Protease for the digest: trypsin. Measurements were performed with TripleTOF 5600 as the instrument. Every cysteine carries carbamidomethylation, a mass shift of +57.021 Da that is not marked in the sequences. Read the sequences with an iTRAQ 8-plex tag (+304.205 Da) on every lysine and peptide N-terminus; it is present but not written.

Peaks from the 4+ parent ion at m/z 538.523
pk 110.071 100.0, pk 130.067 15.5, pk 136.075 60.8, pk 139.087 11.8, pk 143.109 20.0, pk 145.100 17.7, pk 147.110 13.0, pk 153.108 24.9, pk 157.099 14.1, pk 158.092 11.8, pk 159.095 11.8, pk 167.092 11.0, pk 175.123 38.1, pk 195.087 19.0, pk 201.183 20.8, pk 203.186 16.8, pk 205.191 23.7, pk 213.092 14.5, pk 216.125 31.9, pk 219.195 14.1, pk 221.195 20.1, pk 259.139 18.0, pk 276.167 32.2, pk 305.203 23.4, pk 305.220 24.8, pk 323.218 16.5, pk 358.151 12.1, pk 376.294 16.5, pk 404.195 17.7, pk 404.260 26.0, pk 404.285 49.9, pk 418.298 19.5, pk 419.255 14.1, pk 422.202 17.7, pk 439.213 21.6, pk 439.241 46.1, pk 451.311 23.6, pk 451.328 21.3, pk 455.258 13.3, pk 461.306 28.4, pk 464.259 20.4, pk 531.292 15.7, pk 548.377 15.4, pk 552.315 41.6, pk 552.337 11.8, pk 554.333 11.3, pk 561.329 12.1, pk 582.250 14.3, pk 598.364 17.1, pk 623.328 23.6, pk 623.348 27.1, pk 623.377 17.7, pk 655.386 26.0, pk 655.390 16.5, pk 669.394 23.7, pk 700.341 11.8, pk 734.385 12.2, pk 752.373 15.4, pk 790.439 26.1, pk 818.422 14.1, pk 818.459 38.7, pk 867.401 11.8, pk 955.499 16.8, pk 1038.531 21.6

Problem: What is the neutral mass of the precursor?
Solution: From (m/z − 1.00728) × 4 we get 2150.063 Da.

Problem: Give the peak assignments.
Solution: y(2) +TR = 276.167, y(4) +LY = 552.315, y(5) +A = 623.348, b(1) +V = 404.285, b(2) +G = 461.306, b(3) +H = 598.364, b(4) +G = 655.386, b(5) +Y = 818.459, b(6) +H = 955.499, b(10)²⁺ = 700.341, y(1)-NH3 = 158.092, y(2)-NH3 = 259.139, y(3)-NH3 = 422.202, y(6)-H2O = 734.385, b(7)-H2O = 1038.531, a(1) = 376.294, int HGY = 358.151, immonium H = 110.071, immonium Y = 136.075

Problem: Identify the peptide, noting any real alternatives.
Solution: VGHGYHTLDDEALYTR
Match probability: 0.99
Alternatives: none in contention

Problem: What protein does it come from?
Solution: adenosine deaminase (ADA, A0ABI7YGA6), residues 212 to 227.